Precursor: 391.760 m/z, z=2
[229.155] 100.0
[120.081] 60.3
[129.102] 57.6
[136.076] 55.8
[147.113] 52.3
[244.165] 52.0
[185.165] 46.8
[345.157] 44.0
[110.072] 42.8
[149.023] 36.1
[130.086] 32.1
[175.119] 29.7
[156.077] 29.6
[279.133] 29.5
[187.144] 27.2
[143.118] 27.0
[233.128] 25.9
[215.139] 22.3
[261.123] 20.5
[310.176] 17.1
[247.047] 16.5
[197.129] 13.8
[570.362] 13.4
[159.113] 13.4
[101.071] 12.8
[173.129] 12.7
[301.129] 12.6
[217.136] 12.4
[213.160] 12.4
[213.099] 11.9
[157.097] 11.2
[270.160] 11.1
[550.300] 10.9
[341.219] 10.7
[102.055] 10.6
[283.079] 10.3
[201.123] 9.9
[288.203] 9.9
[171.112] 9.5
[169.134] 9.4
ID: VLQVVPK (confidence 45%) / VLLNPVK (confidence 45%)
Observed mass: 781.505 Da
Peak assignments, taking the likeliest candidate:
y1-H2O: 129.102
y1: 147.113
y2: 244.165
a2: 185.165
y1-NH3: 130.086
y5: 570.362
imm(Q): 101.071
b2: 213.160
b3: 341.219

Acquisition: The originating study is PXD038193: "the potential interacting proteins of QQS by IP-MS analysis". Sample: Arabidopsis thaliana. The sample: material: anthers; time: flower stage 12-15; genotype: QQS overexpression (35S:QQS-Flag); extract: anti-FLAG immunoprecipitation. Protein digestion was performed with trypsin. How were the spectra acquired? On LTQ, using HCD.